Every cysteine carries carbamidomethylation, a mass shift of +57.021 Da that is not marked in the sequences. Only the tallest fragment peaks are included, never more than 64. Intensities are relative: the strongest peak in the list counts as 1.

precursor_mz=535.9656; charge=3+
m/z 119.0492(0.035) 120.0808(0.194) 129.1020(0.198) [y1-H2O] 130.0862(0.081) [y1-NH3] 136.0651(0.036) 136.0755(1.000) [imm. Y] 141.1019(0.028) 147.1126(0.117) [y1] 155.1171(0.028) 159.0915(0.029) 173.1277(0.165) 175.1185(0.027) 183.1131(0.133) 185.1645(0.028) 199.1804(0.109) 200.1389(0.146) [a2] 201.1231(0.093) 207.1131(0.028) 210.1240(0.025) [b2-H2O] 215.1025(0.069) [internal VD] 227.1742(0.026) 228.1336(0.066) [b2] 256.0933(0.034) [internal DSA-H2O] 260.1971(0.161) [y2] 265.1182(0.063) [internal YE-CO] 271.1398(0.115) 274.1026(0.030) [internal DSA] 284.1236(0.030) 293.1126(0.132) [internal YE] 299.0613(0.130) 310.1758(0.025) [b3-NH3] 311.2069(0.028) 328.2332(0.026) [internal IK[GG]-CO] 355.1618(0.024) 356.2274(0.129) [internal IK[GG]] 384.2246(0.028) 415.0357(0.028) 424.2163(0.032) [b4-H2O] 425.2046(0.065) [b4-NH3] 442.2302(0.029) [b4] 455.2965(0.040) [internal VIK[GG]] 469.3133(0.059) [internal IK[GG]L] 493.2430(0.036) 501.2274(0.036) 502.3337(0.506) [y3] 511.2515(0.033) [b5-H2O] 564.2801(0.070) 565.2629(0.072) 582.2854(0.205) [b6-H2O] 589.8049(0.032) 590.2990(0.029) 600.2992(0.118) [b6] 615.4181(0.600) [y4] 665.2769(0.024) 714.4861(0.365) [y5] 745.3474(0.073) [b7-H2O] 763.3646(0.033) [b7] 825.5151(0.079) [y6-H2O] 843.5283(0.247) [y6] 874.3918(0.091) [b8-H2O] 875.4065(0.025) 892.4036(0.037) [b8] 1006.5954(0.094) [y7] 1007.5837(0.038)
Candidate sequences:
#1 QVVDSAYEVIK[GG]LK (prob. 0.99)
PTMs: a diglycine remnant of ubiquitin on K11; Formula: C72H120N18O23; Error: -1.5 ppm; Share of listed intensity explained: 75%; Bonds covered: 9 of 12; Protein: L-lactate dehydrogenase A chain (Ldha, P06151); Location: 233-245; Order not shown by the fragments: Q1-V2, V3-D4, S5-A6

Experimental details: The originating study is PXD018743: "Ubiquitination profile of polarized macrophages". The biological material was derived from Mus musculus. Conditions of this sample: material: macrophages; treatment: vehicle (PBS); extract: K-ε-GG ubiquitin remnant peptide enrichment. Protein digestion was performed with trypsin. Fragmentation: HCD; instrument: Q Exactive.